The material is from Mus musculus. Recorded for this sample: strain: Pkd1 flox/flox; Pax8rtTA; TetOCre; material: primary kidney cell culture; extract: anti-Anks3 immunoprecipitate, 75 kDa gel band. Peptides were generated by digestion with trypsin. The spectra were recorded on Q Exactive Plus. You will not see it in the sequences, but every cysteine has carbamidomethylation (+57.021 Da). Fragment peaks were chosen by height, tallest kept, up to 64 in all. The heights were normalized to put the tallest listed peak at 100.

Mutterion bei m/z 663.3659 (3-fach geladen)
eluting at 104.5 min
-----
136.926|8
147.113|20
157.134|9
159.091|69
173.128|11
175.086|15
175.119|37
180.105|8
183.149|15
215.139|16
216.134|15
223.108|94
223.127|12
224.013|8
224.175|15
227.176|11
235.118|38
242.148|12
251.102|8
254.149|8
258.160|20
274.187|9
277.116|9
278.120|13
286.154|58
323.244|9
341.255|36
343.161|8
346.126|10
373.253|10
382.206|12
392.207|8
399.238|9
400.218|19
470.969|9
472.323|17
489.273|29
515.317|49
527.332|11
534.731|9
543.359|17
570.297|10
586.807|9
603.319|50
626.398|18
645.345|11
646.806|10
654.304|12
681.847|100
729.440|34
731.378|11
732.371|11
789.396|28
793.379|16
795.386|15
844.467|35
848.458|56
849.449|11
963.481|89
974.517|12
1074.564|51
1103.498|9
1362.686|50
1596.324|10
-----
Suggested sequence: KLVWVPSSKN(+0.98)GFEPASLK
Chance of being right: 90%
Mods: deamidation on N10; Elemental formula: C93H146N22O26; Explained intensity: 46%; Backbone bonds with an ion: 7 of 17; Source protein: Myosin-9 (Myh9, Q8VDD5); Position in protein: 30-47; Organism: Mus musculus; Precursor neutral mass: 1987.076 Da
Peaks accounted for: y1 at 147.113, Imm-W at 159.091, int(SK) at 216.134, b2-18 at 224.175, y5^2 at 258.160, int(FE) at 277.116, int(VW) at 286.154, b3-18 at 323.244, b3 at 341.255, int(LVW) at 399.238, int(PSSK) at 400.218, y5 at 515.317, b4 at 527.332, b5 at 626.398, y13^2 at 681.847, y14^2 at 731.378, y8 at 848.458, y9 at 963.481, y13 at 1362.686